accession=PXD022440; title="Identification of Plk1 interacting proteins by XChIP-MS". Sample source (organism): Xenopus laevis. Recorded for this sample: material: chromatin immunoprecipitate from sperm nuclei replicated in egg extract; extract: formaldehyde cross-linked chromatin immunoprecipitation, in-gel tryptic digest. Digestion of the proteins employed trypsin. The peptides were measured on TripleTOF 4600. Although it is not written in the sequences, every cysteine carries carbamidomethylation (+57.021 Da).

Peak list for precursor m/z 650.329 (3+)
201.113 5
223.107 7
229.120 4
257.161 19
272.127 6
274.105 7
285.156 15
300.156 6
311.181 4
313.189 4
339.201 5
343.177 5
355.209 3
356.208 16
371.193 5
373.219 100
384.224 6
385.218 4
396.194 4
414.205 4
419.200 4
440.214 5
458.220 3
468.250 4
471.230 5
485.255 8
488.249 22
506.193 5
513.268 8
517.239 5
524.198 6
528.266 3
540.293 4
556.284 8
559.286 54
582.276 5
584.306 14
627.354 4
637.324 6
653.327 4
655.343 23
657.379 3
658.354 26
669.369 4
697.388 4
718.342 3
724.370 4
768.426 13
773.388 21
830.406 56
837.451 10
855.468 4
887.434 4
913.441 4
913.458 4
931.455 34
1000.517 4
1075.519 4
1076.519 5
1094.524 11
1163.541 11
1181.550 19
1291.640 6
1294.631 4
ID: AGGVVEAAISYTGDVADPTR
Est. probability: 99%
Mods: none
Molecular formula: C83H133N23O31
Monoisotopic mass: 1947.9538 Da
Matched intensity: 78%
Cleavages seen: 14 of 19
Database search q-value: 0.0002
Observed mass: 1947.965 Da
Residues whose order the peaks leave open: A1-V4, P18-R20
Fragment ions: y3 at 373.219, y8 at 830.406, y5 at 559.286, y9 at 931.455, y6 at 658.354, b8 at 655.343, y4 at 488.249, y7 at 773.388, a4 at 257.161, y11 at 1181.550, b4 at 285.156, b7 at 584.306, b9 at 768.426, y11-H2O at 1163.541, y10 at 1094.524, b10-H2O at 837.451, b6 at 513.268, internal TGD at 274.105, internal EAA at 272.127, b14 at 1291.640, b5 at 384.224, internal VEA at 300.156, b8-H2O at 637.324, internal VEAA at 371.193, y10-H2O at 1076.519, y11-H2O 2+ at 582.276, b10 at 855.468, internal GGVV at 313.189, y9-H2O at 913.441, b11-H2O at 1000.517, y12 at 1294.631, internal VE at 229.120, y3-H2O at 355.209